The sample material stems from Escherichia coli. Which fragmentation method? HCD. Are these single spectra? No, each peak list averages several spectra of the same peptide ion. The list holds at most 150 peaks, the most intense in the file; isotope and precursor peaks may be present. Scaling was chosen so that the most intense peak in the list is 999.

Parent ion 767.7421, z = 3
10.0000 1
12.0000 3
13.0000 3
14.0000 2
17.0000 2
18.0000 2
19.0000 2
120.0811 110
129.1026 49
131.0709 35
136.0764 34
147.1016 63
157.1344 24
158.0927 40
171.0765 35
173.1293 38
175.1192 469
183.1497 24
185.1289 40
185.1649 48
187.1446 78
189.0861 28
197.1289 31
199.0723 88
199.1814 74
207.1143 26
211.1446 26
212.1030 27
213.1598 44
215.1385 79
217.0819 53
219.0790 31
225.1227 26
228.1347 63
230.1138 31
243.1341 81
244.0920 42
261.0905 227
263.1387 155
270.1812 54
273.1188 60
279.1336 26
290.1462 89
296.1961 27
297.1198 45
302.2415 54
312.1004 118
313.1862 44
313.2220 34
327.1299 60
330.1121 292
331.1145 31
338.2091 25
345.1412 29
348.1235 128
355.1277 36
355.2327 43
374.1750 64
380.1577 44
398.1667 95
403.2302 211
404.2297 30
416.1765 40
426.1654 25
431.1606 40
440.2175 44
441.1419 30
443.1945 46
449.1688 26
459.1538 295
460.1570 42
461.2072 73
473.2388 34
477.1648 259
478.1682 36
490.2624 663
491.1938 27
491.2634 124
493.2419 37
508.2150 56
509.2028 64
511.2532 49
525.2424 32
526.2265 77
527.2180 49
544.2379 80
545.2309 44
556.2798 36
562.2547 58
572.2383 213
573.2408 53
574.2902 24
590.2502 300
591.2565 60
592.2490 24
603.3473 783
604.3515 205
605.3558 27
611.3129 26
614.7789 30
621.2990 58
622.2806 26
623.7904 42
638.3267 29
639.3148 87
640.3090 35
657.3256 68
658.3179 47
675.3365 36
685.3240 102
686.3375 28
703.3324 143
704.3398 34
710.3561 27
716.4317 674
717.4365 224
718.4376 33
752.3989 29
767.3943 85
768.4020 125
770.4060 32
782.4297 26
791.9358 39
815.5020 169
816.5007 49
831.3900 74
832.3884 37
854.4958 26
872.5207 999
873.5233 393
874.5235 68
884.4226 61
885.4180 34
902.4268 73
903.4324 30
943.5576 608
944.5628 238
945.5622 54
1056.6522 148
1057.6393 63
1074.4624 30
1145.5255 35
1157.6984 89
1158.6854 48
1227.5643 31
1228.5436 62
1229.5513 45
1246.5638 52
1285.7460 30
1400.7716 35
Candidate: ESMEIIQANGATLAGVLISLDR
Probability: 99%
Mods: none
Elemental formula: C98H169N27O34S
Intensity explained: 75%
Protein match: Orotate phosphoribosyltransferase (pyrE, P0A7E3)
Residues: 135-156
Taxon: Escherichia coli
Annotation: 157.1344 [internal LA-CO], 158.0927 [y1-NH3], 175.1192 [y1], 185.1289 [internal LA], 185.1649 [internal VL-CO], 187.1446 [internal TL-CO], 189.0861 [a2], 197.1289 [internal TL-H2O], 199.0723 [b2-H2O], 212.1030 [internal GAT-H2O], 213.1598 [internal VL], 215.1385 [internal TL], 217.0819 [b2], 219.0790 [internal SM], 225.1227 [internal EI-H2O], 228.1347 [internal AGV], 230.1138 [internal GAT], 243.1341 [internal EI], 261.0905 [internal ME], 270.1812 [internal GVL], 273.1188 [y2-NH3], 290.1462 [y2], 313.1862 [internal IQA], 330.1121 [b3-H2O], 331.1145 [b3-H2O 13C], 348.1235 [b3], 355.2327 [internal IIQ], 374.1750 [internal MEI], 403.2302 [y3], 404.2297 [y3 13C], 449.1688 [a4], 459.1538 [b4-H2O], 460.1570 [b4-H2O 13C], 461.2072 [internal SMEI], 473.2388 [y4-NH3], 477.1648 [b4], 478.1682 [b4 13C], 490.2624 [y4], 491.2634 [y4 13C], 562.2547 [a5], 572.2383 [b5-H2O], 573.2408 [b5-H2O 13C], 590.2502 [b5], 591.2565 [b5 13C], 603.3473 [y5], 604.3515 [y5 13C], 605.3558 [y5 13C2], 675.3365 [a6], 685.3240 [b6-H2O], 686.3375 [b6-H2O 13C], 703.3324 [b6], 704.3398 [b6 13C], 716.4317 [y6], 717.4365 [y6 13C], 718.4376 [y6 13C2], 815.5020 [y7], 816.5007 [y7 13C], 831.3900 [b7], 832.3884 [b7 13C], 872.5207 [y8], 873.5233 [y8 13C], 874.5235 [y8 13C2], 884.4226 [b8-H2O], 885.4180 [b8-H2O 13C], 902.4268 [b8], 903.4324 [b8 13C], 943.5576 [y9], 944.5628 [y9 13C], 945.5622 [y9 13C2], 1157.6984 [y11], 1158.6854 [y11 13C], 1227.5643 [b12-H2O], 1228.5436 [b12-NH3], 1229.5513 [b12-NH3 13C], 1285.7460 [y13]